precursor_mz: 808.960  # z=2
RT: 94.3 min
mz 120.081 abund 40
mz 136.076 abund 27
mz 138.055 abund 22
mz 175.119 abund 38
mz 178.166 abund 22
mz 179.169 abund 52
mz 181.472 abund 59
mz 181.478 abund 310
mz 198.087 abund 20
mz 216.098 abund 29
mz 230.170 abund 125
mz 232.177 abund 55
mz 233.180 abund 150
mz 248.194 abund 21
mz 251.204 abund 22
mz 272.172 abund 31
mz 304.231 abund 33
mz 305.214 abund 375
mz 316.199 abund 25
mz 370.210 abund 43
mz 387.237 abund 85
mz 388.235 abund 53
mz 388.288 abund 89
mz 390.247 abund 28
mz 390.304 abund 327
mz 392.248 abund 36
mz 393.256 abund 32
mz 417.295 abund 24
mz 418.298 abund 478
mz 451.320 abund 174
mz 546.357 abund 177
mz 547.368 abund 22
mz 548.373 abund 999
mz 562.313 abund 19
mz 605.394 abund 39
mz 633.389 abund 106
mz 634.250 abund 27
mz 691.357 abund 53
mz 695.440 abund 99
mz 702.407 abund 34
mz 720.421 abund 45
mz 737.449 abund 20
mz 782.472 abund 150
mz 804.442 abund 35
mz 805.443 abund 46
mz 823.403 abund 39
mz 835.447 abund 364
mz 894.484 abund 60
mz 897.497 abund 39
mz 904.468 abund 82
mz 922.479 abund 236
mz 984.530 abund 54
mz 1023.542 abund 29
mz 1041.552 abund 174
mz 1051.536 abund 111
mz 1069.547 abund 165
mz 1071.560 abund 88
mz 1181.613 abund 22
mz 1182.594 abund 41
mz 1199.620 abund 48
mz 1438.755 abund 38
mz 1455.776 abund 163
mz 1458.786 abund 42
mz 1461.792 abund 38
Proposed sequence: [TMTpro]-IQSSDSFPK[TMTpro]
Probability correct: 0.99
Calculated monoisotopic mass: 1615.9067 Da; Intensity explained: 70%; Backbone bonds with an ion: 8 of 8; Source protein: Triple functional domain protein (Trio, Q0KL02); Organism: Mus musculus; Residues the ladder does not order: none
Labelled peaks: {"imm F": 120.081, "internal QS-H2O": 198.087, "internal QS": 216.098, "cleaved tag": 305.214, "a1": 390.304, "b1": 418.298, "y1": 451.320, "b2": 546.357, "y2": 548.373, "a3": 605.394, "b3": 633.389, "y3": 695.440, "b4-H2O": 702.407, "b4": 720.421, "y4": 782.472, "b5": 835.447, "a6": 894.484, "y5": 897.497, "b6-H2O": 904.468, "b6": 922.479, "y6": 984.530, "a7": 1041.552, "b7-H2O": 1051.536, "b7": 1069.547, "y7": 1071.560, "y8-H2O": 1181.613, "y8-NH3": 1182.594, "y8": 1199.620}

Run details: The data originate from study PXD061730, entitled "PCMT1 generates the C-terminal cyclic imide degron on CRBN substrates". The study's record names Homo sapiens and Mus musculus. Sample conditions: run type: fraction series; material: hippocampus; tmt channels: wild type and Crbn knockout mice (4 each); fraction: 10. Protease: trypsin. How were the spectra acquired? On Orbitrap Eclipse, using HCD.